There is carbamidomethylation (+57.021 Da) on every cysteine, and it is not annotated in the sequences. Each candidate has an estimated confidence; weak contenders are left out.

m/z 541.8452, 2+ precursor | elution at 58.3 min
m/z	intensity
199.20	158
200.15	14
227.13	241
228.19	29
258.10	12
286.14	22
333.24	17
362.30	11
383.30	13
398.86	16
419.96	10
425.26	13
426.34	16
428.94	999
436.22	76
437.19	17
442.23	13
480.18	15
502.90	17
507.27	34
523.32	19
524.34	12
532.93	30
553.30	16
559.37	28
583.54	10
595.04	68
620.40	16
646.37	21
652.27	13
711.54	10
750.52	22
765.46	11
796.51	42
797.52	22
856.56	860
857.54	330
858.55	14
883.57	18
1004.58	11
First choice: LIPLTVLEGK [fairly confident, 90%]
Elemental formula: C51H91N11O14
Error: +1.1 ppm
Share of listed intensity explained: 80%
Cleavages seen: 3 of 9
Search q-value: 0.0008
Observed mass: 1081.676 Da
Interpreted peaks:
199.20	158	a2
200.15	14	?
227.13	241	b2
228.19	29	?
258.10	12	?
286.14	22	?
333.24	17	?
362.30	11	?
383.30	13	?
398.86	16	?
419.96	10	?
425.26	13	?
426.34	16	?
428.94	999	y8^2+
436.22	76	?
437.19	17	?
442.23	13	?
480.18	15	?
502.90	17	?
507.27	34	?
523.32	19	?
524.34	12	?
532.93	30	precursor-H2O^2+
553.30	16	?
559.37	28	?
583.54	10	?
595.04	68	?
620.40	16	?
646.37	21	y6
652.27	13	?
711.54	10	?
750.52	22	b7
765.46	11	?
796.51	42	?
797.52	22	?
856.56	860	y8
857.54	330	y8 M+1
858.55	14	?
883.57	18	?
1004.58	11	?

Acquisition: Material from Cutibacterium granulosum DSM 20700 was analysed. The proteins had been digested by trypsin. Which instrument and fragmentation? Orbitrap Fusion Lumos and CID. Fragment tolerance: 0.5 m/z.